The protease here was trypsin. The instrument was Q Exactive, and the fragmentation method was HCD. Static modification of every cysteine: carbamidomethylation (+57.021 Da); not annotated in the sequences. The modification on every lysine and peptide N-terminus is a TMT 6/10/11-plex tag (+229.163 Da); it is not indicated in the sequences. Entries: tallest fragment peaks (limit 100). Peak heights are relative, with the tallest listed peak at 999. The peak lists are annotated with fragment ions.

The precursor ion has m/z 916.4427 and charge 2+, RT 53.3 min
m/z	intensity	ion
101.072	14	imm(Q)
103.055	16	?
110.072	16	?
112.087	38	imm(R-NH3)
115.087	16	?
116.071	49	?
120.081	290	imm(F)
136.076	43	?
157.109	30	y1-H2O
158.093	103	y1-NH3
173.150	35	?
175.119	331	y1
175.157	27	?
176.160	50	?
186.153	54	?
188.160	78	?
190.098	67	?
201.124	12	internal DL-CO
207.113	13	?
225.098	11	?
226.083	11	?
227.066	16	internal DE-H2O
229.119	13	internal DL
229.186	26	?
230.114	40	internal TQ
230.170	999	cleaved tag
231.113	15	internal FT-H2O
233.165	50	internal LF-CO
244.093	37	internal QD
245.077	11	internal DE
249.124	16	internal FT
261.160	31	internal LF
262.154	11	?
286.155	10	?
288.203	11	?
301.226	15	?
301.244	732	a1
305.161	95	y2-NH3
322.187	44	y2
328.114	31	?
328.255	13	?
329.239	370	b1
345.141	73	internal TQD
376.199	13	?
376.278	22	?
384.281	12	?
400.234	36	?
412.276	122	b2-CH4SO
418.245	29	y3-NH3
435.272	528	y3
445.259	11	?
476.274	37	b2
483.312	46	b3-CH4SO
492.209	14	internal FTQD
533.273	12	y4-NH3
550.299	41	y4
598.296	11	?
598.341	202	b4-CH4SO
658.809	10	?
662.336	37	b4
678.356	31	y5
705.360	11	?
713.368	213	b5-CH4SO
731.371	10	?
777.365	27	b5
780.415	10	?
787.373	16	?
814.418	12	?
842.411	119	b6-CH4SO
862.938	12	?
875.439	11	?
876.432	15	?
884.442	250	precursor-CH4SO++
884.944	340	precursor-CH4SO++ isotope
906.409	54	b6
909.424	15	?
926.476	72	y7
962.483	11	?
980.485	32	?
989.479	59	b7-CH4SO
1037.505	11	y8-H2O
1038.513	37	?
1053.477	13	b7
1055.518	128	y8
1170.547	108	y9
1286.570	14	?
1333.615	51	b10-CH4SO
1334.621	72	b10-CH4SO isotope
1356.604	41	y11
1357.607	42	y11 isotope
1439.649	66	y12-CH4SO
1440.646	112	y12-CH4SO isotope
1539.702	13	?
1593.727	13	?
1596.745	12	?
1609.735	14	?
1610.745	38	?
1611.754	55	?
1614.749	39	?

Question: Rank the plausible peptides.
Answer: VM[+15.9949]ADDEFTQDLFR
Match probability: 0.99

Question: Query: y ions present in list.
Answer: y1, y2, y3, y4, y5, y7, y8, y9 and y11.

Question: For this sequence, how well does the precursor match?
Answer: The deviation from the calculated m/z of 916.4403 is +2.6 ppm.

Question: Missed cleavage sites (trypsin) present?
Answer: No.

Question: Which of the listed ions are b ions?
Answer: b1, b2, b4, b5, b6 and b7.